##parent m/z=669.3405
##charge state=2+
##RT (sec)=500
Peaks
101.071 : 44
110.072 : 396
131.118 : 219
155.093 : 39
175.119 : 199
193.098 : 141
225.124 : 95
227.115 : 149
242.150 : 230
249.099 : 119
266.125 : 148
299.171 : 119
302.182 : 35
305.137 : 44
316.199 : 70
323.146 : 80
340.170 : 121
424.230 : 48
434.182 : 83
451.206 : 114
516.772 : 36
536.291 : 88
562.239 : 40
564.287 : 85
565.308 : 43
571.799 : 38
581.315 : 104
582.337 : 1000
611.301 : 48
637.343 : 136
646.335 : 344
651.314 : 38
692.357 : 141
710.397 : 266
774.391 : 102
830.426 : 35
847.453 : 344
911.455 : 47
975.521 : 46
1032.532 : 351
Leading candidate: LQGQHQPM[Oxidation]QVR 0.98
Modified residues: oxidation on M8 | Chemical formula: C55H92N20O17S | Theoretical neutral mass: 1336.6670 Da | Precursor mass error: -0.4 ppm | Matched intensity: 72% | Cleavages seen: 6 of 10
Ions assigned: 175.119 -> y1, 646.335 -> y5, 774.391 -> y6, 911.455 -> y7, 242.150 -> b2, 299.171 -> b3, 564.287 -> b5, 692.357 -> b6, 582.337 -> y5-CH4SO, 710.397 -> y6-CH4SO, 847.453 -> y7-CH4SO, 1032.532 -> y9-CH4SO, 225.124 -> b2-NH3, 536.291 -> a5, 637.343 -> p-CH4SO++, 323.146 -> GQH internal, 451.206 -> QGQH internal, 101.071 -> Imm-Q, 110.072 -> Imm-H

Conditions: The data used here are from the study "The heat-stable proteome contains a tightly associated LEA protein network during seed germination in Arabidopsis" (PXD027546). Species sampled: Arabidopsis thaliana. The sample: strain: Col-0; genotype: wild type; extract: heat-stable protein fraction. For digestion, trypsin was used. Fragmentation by HCD; spectra measured on Q Exactive HF.